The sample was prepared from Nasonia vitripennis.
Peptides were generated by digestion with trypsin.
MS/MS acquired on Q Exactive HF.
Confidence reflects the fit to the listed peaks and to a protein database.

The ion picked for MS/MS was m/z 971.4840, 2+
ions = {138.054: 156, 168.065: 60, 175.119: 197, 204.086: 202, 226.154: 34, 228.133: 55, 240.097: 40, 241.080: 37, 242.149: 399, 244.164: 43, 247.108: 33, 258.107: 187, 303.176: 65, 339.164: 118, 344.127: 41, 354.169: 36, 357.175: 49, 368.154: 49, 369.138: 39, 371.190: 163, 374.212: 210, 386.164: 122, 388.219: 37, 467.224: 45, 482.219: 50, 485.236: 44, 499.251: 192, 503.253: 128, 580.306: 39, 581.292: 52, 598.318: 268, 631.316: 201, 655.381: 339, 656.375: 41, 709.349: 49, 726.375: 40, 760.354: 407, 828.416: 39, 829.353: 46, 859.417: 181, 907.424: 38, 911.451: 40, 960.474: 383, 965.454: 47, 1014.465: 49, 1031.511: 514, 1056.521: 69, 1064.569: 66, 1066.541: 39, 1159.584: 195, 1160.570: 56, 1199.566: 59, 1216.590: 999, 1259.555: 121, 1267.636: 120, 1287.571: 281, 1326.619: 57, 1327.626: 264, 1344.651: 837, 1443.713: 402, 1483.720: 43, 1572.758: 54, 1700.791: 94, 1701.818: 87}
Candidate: LQEQVQGQATVEQEAQR, high, 99%
Chemical formula: C79H132N26O31
Precursor error: -0.9 ppm
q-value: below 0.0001
Observed mass: 1940.953 Da
Stretches of unproven order: L1-Q2
Peak identities:
175.119: y1
303.176: y2
374.212: y3
503.253: y4
631.316: y5
760.354: y6
859.417: y7
960.474: y8
1031.511: y9
1159.584: y10
1216.590: y11
1344.651: y12
1443.713: y13
1700.791: y15
242.149: b2
371.190: b3
499.251: b4
598.318: b5
726.375: b6
911.451: b8
1014.465: y9-NH3
1199.566: y11-NH3
1326.619: y12-H2O
1327.626: y12-NH3
354.169: b3-NH3
482.219: b4-NH3
580.306: b5-H2O
581.292: b5-NH3
709.349: b6-NH3
965.454: b9-NH3
228.133: internal-QV
240.097: internal-QE-H2O
258.107: internal-QE
339.164: internal-EQV-H2O
357.175: internal-EQV
368.154: internal-QEQ-H2O
386.164: internal-QEQ
485.236: internal-QEQV